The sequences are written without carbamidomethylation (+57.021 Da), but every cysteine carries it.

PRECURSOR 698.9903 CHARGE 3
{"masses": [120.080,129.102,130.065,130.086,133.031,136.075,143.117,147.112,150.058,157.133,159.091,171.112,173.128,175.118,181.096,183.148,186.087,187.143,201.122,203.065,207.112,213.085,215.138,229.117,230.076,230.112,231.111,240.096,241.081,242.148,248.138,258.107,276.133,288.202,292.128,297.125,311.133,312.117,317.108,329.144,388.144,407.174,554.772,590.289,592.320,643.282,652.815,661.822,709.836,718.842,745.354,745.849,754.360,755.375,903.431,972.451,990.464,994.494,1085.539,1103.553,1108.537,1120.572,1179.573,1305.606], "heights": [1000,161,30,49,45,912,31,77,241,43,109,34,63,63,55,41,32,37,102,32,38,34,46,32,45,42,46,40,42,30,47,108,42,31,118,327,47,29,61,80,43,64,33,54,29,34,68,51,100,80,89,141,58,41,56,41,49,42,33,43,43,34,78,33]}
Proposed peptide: QEAPPHIFSISDNAYQFM [90%]
Mass error: -1.2 ppm
Intensity explained: 77%
Backbone bonds with an ion: 8 of 17
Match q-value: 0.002
Precursor neutral mass: 2093.949 Da
Peptide ends: one end was not made by the enzyme
Order not fixed by the main ion series: Q1-E2, P4-I10, S11-D12, Y15-Q16
Assignments: immonium F at 120.080; immonium Y at 136.075; y1 at 150.058; int SI-CO at 173.128; int NA at 186.087; int SI at 201.122; int SD at 203.065; int DN at 230.076; a2 at 230.112; b2-H2O at 240.096; b2-NH3 at 241.081; int QF-CO at 248.138; b2 at 258.107; int QF at 276.133; int YQ at 292.128; y2 at 297.125; b3-H2O at 311.133; b3-NH3 at 312.117; int SDN at 317.108; b3 at 329.144; int SDNA at 388.144; y3-H2O at 407.174; int PPHIF at 592.320; b6-NH3 at 643.282; b12-H2O^2 at 652.815; b12^2 at 661.822; b13-H2O^2 at 709.836; b13^2 at 718.842; b14-H2O^2 at 745.354; b14-NH3^2 at 745.849; b14^2 at 754.360; b7-H2O at 755.375; b8-NH3 at 903.431; b9-NH3 at 990.464; b10-NH3 at 1103.553; b10 at 1120.572; b12-NH3 at 1305.606

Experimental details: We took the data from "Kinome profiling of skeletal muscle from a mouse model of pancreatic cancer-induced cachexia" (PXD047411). The sample material stems from Mus musculus. Sample details: strain: C57BL/6J; material: quadriceps muscle; extract: multiplexed kinase inhibitor bead enrichment. Digestion enzyme: trypsin. Spectra were acquired by HCD fragmentation; the instrument was Q Exactive HF.